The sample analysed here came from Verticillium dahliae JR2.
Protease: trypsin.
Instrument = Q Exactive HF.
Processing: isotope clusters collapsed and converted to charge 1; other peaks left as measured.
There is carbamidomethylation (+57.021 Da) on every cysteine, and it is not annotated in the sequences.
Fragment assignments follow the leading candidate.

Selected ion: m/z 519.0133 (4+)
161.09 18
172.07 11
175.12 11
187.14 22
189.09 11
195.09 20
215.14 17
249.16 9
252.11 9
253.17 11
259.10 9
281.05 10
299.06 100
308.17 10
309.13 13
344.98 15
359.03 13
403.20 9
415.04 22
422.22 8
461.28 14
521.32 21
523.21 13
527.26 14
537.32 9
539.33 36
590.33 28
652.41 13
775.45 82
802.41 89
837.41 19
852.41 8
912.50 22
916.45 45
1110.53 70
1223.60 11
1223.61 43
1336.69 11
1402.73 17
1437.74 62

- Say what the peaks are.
  175.12 y1 +R, 461.28 y4 +GKT, 590.33 y5 +E, 802.41 y7 +PD, 916.45 y8 +N, 527.26 y9²⁺ +H, 1110.53 y10 +G, 1223.61 y11 +I, 1336.69 y12 +I, 1437.74 y13 +T, 189.09 b2 +TS, 523.21 b5 +GNY, 161.09 a2, 172.07 internal GN, 187.14 internal IT-CO, 195.09 internal GH, 215.14 internal IT, 252.11 internal HN, 259.10 internal SGN, 308.17 internal IGH, 309.13 internal GHN, 422.22 internal IGHN

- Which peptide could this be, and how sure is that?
  TSGNYITIIGHNPDEGKTR (99%)

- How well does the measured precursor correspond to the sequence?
  By calculation the m/z is 519.0144, which means an error of -2.2 ppm.

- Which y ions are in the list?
  y1, y4, y5, y7, y8, y9, y10, y11, y12 and y13.

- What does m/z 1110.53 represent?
  The annotation at m/z 1110.53 is y10, which stands for the last 10 residues (GHNPDEGKTR), charge 1+.

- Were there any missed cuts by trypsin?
  Yes; the enzyme missed 1, after K17.